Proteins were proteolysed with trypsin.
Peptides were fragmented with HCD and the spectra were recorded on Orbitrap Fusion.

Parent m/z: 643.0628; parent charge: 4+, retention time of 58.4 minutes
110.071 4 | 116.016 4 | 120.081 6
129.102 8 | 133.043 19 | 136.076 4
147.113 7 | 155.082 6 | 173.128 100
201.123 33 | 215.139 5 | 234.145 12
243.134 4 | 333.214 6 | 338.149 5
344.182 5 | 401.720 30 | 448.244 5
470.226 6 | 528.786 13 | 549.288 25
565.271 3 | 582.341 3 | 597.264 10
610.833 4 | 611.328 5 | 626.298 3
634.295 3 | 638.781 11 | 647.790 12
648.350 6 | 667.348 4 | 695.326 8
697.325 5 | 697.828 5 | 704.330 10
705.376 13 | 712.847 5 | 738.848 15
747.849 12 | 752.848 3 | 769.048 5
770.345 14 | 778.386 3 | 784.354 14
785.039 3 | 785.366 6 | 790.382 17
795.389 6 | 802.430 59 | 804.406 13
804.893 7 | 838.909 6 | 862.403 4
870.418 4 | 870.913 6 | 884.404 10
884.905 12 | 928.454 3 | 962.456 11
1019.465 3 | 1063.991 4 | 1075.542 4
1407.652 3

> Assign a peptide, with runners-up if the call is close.
TVLETLHDAM[+15.9949]HETLC[+57.0215]PGVTDVSK [0.90]; or TVLETLH[+15.9949]DAMHETLC[+57.0215]PGVTDVSK [0.05]; or TVLETLHDAMH[+15.9949]ETLC[+57.0215]PGVTDVSK [0.05]
Positional isomers that this scan does not fully resolve.

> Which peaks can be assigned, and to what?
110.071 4 Imm-H | 116.016 4 unknown | 120.081 6 unknown
129.102 8 y1-H2O | 133.043 19 Imm-C(cam) | 136.076 4 unknown
147.113 7 y1 | 155.082 6 internal PG | 173.128 100 a2
201.123 33 b2 | 215.139 5 internal TL | 234.145 12 y2
243.134 4 internal LE | 333.214 6 y3 | 338.149 5 unknown
344.182 5 y7-H2O++ | 401.720 30 y8++ | 448.244 5 y4
470.226 6 internal PGVTD | 528.786 13 unknown | 549.288 25 y5
565.271 3 unknown | 582.341 3 unknown | 597.264 10 unknown
610.833 4 unknown | 611.328 5 unknown | 626.298 3 unknown
634.295 3 unknown | 638.781 11 unknown | 647.790 12 unknown
648.350 6 y6 | 667.348 4 unknown | 695.326 8 unknown
697.325 5 b12++ | 697.828 5 b12++ isotope | 704.330 10 unknown
705.376 13 y7 | 712.847 5 y13-H2O++ | 738.848 15 b13-H2O++
747.849 12 b13++ | 752.848 3 unknown | 769.048 5 unknown
770.345 14 unknown | 778.386 3 unknown | 784.354 14 unknown
785.039 3 unknown | 785.366 6 unknown | 790.382 17 y21+++
795.389 6 b14-H2O++ | 802.430 59 y8 | 804.406 13 unknown
804.893 7 unknown | 838.909 6 unknown | 862.403 4 unknown
870.418 4 unknown | 870.913 6 unknown | 884.404 10 b15++
884.905 12 b15++ isotope | 928.454 3 unknown | 962.456 11 y9
1019.465 3 unknown | 1063.991 4 y19++ | 1075.542 4 y10
1407.652 3 unknown